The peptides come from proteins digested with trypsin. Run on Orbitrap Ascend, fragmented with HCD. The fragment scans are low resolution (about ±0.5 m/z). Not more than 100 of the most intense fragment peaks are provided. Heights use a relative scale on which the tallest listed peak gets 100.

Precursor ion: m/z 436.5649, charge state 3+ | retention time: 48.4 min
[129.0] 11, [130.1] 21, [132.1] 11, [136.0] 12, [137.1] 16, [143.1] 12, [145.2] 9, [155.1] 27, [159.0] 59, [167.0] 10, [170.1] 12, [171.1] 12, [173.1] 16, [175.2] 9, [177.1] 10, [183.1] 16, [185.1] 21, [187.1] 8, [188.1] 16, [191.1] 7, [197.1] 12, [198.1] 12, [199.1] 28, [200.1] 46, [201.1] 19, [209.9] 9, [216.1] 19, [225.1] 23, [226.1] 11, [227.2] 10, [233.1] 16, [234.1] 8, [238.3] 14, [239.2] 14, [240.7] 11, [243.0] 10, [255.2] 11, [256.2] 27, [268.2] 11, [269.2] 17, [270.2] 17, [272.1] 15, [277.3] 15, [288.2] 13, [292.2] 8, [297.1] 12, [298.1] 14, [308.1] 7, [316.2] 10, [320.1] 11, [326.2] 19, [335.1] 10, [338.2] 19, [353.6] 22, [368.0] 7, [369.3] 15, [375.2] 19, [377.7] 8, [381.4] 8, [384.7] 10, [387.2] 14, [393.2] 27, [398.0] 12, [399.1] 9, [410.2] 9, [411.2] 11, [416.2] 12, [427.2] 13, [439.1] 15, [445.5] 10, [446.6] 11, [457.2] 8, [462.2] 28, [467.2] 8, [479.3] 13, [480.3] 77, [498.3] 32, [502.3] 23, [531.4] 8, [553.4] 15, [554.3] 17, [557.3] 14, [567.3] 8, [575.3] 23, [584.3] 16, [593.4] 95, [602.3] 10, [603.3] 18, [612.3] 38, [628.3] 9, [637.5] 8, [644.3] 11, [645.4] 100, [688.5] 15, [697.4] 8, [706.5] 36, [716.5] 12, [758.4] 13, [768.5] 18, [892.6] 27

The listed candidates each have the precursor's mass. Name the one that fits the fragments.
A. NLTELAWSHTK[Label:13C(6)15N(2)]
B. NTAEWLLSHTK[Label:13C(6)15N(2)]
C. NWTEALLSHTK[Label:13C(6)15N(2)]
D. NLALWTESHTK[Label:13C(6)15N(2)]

Option B: NTAEWLLSHTK[Label:13C(6)15N(2)]. Number of matched b and y ions: 8 for A, 16 for B, 13 for C and 7 for D.

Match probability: 99%
Fragment annotation: 155.1 y1 | 256.2 y2 | 393.2 y3 | 480.3 y4 | 593.4 y5 | 706.5 y6 | 216.1 b2 | 416.2 b4 | 602.3 b5 | 137.1 y1-18 | 239.2 y2-17 | 375.2 y3-18 | 462.2 y4-18 | 188.1 a2 | 159.0 immonium W